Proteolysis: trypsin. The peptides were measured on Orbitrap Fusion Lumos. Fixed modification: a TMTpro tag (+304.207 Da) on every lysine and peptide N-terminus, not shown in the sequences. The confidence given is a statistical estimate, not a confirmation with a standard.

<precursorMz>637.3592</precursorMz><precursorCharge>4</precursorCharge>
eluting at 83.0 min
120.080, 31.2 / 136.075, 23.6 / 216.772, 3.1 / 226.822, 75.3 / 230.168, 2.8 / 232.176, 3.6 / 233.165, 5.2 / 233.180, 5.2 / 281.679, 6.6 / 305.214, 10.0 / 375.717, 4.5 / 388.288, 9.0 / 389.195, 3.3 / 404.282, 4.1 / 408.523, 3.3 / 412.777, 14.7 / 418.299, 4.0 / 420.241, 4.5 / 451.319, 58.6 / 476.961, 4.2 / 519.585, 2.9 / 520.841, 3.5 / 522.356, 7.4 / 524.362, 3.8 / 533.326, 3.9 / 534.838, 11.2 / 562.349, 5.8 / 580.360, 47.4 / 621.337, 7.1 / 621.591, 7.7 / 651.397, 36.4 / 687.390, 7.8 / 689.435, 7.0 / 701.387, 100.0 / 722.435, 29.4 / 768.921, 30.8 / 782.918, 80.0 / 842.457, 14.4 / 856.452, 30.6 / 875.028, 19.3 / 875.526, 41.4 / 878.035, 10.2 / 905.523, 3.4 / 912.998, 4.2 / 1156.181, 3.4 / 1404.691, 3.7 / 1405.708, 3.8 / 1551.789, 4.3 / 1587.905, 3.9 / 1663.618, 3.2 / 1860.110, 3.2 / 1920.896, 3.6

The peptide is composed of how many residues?
The peptide has 14 residues.

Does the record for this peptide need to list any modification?
No, nothing to report.

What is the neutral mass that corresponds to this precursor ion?
Neutral mass = 4 × (m/z − 1.00728) = 2545.408 Da.

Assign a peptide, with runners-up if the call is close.
SKPFSDMYFLAAEK
ID confidence: 99%
Next best: -

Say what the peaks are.
120.080 imm. F, 136.075 imm. Y, 281.679 y2-H2O++, 305.214 intact tag, 412.777 b2++, 451.319 y1+, 534.838 b4++, 562.349 y2-H2O+, 580.360 y2+, 651.397 y3+, 701.387 b7++, 722.435 y4+, 782.918 b8++, 856.452 b9++, 912.998 b10++

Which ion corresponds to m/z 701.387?
The m/z 701.387 peak is b7++, meaning the first 7 residues (SKPFSDM), charge 2+.